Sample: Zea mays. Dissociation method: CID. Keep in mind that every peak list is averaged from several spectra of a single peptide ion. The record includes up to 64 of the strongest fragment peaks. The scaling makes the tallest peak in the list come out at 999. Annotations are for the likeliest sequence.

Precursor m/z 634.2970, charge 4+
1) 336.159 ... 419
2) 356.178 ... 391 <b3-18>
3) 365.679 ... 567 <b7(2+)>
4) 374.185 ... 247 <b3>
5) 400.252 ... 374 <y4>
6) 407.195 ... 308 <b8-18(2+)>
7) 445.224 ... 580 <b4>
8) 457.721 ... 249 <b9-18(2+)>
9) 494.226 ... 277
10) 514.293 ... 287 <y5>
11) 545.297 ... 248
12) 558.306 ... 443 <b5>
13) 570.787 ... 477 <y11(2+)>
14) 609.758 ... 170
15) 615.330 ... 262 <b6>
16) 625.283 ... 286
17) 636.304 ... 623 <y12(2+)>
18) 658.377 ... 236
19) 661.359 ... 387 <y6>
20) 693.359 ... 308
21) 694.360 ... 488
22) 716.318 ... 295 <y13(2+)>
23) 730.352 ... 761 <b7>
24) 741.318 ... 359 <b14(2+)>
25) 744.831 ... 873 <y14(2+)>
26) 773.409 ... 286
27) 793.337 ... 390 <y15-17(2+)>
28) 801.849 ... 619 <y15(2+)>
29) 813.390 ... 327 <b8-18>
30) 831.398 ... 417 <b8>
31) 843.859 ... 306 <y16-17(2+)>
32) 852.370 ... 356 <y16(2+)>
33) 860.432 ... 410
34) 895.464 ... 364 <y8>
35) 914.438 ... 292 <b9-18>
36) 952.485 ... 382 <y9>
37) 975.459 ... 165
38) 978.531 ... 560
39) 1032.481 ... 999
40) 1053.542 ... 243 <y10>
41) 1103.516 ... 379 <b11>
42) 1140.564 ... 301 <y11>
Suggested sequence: HVHALGDTTNGC(+57.02)MSTGPHFNPVGK (0.99)
Elemental formula: C107H164N34O34S2
Share of listed intensity explained: 71%
Backbone bonds with an ion: 17 of 23
Organism: Zea mays
Order not fixed by the main ion series: H1-H3, P17-H18, P21-K24